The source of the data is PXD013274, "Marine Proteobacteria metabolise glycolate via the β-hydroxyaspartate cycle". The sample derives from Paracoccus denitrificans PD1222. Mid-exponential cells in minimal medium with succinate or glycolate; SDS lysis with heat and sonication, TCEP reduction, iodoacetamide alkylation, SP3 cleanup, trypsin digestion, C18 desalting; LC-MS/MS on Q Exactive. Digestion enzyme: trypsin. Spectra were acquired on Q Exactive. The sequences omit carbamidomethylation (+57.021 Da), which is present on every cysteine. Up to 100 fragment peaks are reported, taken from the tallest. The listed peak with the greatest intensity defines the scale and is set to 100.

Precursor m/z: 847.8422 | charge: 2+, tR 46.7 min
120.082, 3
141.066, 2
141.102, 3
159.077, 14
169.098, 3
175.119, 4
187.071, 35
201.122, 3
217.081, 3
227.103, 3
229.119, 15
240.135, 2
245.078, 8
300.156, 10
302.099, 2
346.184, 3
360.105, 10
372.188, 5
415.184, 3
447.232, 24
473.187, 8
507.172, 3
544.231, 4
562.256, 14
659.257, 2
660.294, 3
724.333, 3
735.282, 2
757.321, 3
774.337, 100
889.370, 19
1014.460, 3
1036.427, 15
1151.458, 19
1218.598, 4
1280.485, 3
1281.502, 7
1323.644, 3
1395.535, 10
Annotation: 120.082 [imm F] | 159.077 [a2+] | 175.119 [y1+] | 187.071 [b2+] | 201.122 [internal LD-CO] | 217.081 [internal DT] | 229.119 [internal LD] | 245.078 [internal DE] | 300.156 [b3+] | 346.184 [y3+] | 360.105 [internal DED] | 415.184 [b4+] | 447.232 [y4+] | 473.187 [internal LDED] | 507.172 [internal DEDF] | 544.231 [b5+] | 562.256 [y5+] | 659.257 [b6+] | 757.321 [y7-NH3+] | 774.337 [y7+] | 889.370 [y8+] | 1036.427 [y9+] | 1151.458 [y10+] | 1280.485 [y11+] | 1395.535 [y12+]
Candidate: GELDEDFDPDDTGNR
Reliability: near certain
Could also be: none in contention
Theoretical neutral mass: 1693.6704 Da | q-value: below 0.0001 | Source protein: Uncharacterized protein (Pden_0442, A1AZ62) | Neutral mass: 1693.670 Da